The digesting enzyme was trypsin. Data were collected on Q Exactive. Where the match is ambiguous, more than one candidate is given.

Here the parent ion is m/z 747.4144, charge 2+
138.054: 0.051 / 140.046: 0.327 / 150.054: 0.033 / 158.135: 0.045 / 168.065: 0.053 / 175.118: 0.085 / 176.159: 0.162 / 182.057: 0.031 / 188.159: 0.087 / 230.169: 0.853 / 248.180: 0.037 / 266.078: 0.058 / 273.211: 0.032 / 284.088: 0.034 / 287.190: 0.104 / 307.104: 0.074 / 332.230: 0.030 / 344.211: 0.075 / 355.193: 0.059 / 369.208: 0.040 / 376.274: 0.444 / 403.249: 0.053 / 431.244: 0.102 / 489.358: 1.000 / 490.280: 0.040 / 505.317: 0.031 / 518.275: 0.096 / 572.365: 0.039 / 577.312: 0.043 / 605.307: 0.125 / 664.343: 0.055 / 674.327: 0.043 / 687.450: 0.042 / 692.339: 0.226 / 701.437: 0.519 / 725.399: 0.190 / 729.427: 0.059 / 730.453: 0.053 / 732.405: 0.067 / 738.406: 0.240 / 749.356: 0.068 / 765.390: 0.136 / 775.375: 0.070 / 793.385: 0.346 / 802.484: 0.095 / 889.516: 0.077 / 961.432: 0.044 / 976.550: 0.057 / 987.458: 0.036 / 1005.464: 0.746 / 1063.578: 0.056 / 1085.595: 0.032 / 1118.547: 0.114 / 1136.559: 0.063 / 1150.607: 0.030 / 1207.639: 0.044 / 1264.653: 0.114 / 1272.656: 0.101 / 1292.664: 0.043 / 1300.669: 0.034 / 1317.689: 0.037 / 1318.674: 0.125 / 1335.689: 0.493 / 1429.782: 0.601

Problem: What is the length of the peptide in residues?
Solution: 11 amino acid residues.

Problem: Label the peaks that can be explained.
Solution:
| m/z | ion |
|---|---|
| 489.358 | y2 |
| 230.169 | tag ion |
| 1005.464 | b9 |
| 701.437 | y4 |
| 376.274 | y1 |
| 793.385 | b7 |
| 738.406 | prec-H2O 2+ |
| 692.339 | b6 |
| 765.390 | a7 |
| 605.307 | b5 |
| 1118.547 | b10 |
| 287.190 | b1 |
| 431.244 | b3 |
| 518.275 | b4 |
| 802.484 | y5 |
| 889.516 | y6 |
| 344.211 | b2 |
| 775.375 | b7-H2O |
| 976.550 | y7 |
| 1063.578 | y8 |
| 664.343 | a6 |
| 403.249 | a3 |
| 1207.639 | y10 |
| 577.312 | a5 |
| 674.327 | b6-H2O |
| 490.280 | a4 |
| 987.458 | b9-H2O |
| 1150.607 | y9 |

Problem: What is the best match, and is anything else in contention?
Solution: (tmt)-GGSSSSTPDLK(tmt)
P(correct): 0.99

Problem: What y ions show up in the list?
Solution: y1, y2, y4, y5, y6, y7, y8, y9 and y10.

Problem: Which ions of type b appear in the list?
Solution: b1, b2, b3, b4, b5, b6, b7, b9 and b10.

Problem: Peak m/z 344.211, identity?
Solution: m/z 344.211 is due to b2, that is, the first 2 residues (GG), charge 1+.

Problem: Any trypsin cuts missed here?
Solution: Missed sites: 0.